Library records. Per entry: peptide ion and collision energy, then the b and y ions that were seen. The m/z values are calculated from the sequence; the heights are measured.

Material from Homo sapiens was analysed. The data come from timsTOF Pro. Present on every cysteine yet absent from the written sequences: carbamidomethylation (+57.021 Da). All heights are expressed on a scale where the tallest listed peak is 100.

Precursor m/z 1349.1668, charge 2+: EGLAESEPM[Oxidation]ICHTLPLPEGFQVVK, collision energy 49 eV
246.181 88 y2+
300.155 66 b3+
587.267 100 b6+
677.398 63 y6+
716.310 68 b7+
1113.630 17 y10+
1327.762 90 y12+

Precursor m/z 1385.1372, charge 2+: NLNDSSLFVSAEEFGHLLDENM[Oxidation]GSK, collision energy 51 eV
438.202 36 y4+
744.352 38 b7+
796.314 100 y7+
909.398 40 y8+
990.489 78 b9+
1363.631 21 y12+
1621.716 69 y14+
1692.753 83 y15+

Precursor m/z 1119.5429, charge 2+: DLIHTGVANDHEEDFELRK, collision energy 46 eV
342.202 28 b3+
416.298 100 y3+
479.261 63 b4+
580.309 51 b5+
692.409 44 y5+
736.399 39 b7+
807.436 61 y6+
921.479 77 b9+
936.479 16 y7+
1036.506 52 b10+
1202.580 15 y9+
1658.777 38 y14+

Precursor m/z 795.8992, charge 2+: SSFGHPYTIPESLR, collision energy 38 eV
288.203 36 y2+
379.161 62 b4+
504.278 16 y4+
516.220 100 b5+
601.330 68 y5+
613.273 51 b6+
714.414 7 y6+
815.462 38 y7+
877.384 38 b8+
978.525 35 y8+
990.468 29 b9+
1075.578 45 y9+
1212.637 21 y10+
1216.563 17 b11+
1269.659 19 y11+
1303.595 16 b12+

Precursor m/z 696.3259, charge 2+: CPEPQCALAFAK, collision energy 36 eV
365.218 83 y3+
387.133 81 b3+
436.255 68 y4+
612.245 100 b5+
772.275 14 b6+
780.407 61 y7+
843.312 33 b7+
1005.519 91 y9+
1027.434 68 b9+
1134.561 38 y10+

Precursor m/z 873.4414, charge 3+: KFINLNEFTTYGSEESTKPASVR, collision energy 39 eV
265.158 13 y5++
276.171 73 b2+
361.219 58 y3+
389.255 48 b3+
423.246 61 y8++
503.298 34 b4+
529.309 59 y5+
554.295 48 b9++
595.804 55 y11++
616.382 48 b5+
624.315 52 y12++
657.404 21 y6+
705.847 77 y13++
730.425 61 b6+
758.452 39 y7+
845.484 53 y8+
859.467 24 b7+
880.429 56 y16++
974.527 40 y9+
1103.569 53 y10+
1115.535 84 y20++
1129.552 100 b20++
1173.068 50 b21++
1190.601 31 y11+
1245.611 66 y22++
1247.623 59 y12+

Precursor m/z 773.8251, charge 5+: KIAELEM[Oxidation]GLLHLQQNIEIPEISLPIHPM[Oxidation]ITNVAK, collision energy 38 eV
218.150 45 y2+
313.223 17 b3+
317.218 43 y3+
416.218 43 b7++
431.261 29 y4+
442.266 50 b4+
445.244 49 y8++
513.774 60 y9++
532.309 19 y5+
555.350 25 b5+
557.812 39 b10++
570.316 22 y10++
618.842 70 y11++
626.342 29 b11++
645.393 29 y6+
675.384 100 y12++
682.884 62 b12++
684.393 28 b6+
718.900 45 y13++
746.913 63 b13++
775.442 43 y14++
810.943 35 b14++
839.963 35 y15++
867.964 43 b15++
888.450 36 b8+
888.490 80 y16++
889.481 46 y8+
924.506 64 b16++
945.032 21 y17++
989.027 56 b17++
1001.534 6 b9+
1026.540 23 y9+
1045.569 29 b18++
1094.096 43 b19++
1114.618 12 b10+
1139.624 27 y10+
1236.677 28 y11+
1251.677 30 b11+
1436.793 19 y13+
1549.877 6 y14+

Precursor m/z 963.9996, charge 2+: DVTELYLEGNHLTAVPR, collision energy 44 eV
272.172 100 y2+
316.150 15 b3+
371.240 78 y3+
445.193 18 b4+
543.325 96 y5+
656.409 71 y6+
721.340 61 b6+
793.468 33 y7+
963.467 33 b8+
964.532 65 y9+
1020.488 19 b9+
1093.575 14 y10+
1206.659 14 y11+

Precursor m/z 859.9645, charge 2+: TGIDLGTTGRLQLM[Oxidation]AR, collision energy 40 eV
272.160 70 b3+
387.187 40 b4+
500.271 100 b5+
506.276 76 y4+
747.418 21 y6+
816.410 25 b9+
1219.658 28 y11+
1332.742 27 y12+
1544.810 7 b15+

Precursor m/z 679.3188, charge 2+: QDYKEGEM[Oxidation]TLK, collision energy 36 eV
244.093 74 b2+
260.197 56 y2+
361.245 38 y3+
407.156 88 b3+
508.280 52 y4+
637.323 8 y5+
664.294 44 b5+
694.344 100 y6+
823.387 41 y7+
850.358 31 b7+
951.482 48 y8+
1098.441 13 b9+
1114.545 17 y9+
1211.525 21 b10+

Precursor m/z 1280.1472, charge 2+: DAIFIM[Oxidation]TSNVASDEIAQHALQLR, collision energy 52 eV
288.203 40 y2+
300.155 64 b3+
416.262 12 y3+
447.224 100 b4+
529.346 55 y4+
560.308 44 b5+
600.383 46 y5+
707.343 45 b6+
737.442 91 y6+
808.391 47 b7+
865.500 38 y7+
895.423 40 b8+
936.537 25 y8+
1009.466 22 b9+
1178.664 52 y10+
1451.760 34 y13+
1550.828 38 y14+
1664.871 36 y15+

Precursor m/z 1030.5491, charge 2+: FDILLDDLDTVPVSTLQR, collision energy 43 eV
376.187 31 b3+
489.271 100 b4+
602.355 41 b5+
604.341 55 y5+
717.382 20 b6+
800.462 38 y7+
899.531 33 y8+
945.493 48 b8+
1000.579 22 y9+
1060.520 38 b9+
1115.605 56 y10+
1161.567 9 b10+